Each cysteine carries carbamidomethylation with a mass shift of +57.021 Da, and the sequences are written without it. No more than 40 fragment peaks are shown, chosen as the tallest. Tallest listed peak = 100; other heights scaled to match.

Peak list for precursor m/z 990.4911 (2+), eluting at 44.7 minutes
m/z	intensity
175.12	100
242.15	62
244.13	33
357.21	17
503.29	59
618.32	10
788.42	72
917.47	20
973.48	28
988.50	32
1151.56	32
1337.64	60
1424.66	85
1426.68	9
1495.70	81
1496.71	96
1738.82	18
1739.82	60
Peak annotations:
175.12	y1
503.29	y4
618.32	y5
788.42	y7
917.47	y8
988.50	y9
1151.56	y10
1337.64	y12
1424.66	y13
1495.70	y14
1738.82	y17
242.15	b2
244.13	int. SGV
1496.71	y14 isotope
Peptide call: LQSGVASGEYAEGLN[Deamidated]SQIR
Certainty: very strong, 98%
Calculated monoisotopic mass: 1978.9596 Da
Intensity explained: 87%
Bonds covered: 11 of 18
Stretches of unproven order: L1-Q2, S3-V5, G8-E9, G13-L14, S16-I18

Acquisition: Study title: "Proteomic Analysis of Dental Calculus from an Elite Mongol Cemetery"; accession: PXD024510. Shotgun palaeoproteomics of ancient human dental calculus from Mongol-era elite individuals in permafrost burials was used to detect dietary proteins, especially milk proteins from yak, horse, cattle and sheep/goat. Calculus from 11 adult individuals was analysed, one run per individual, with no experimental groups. Experimental condition: organism: Homo sapiens; material: dental calculus (archaeological); extract: SP3 protein extraction, trypsin digest. The digestion used trypsin.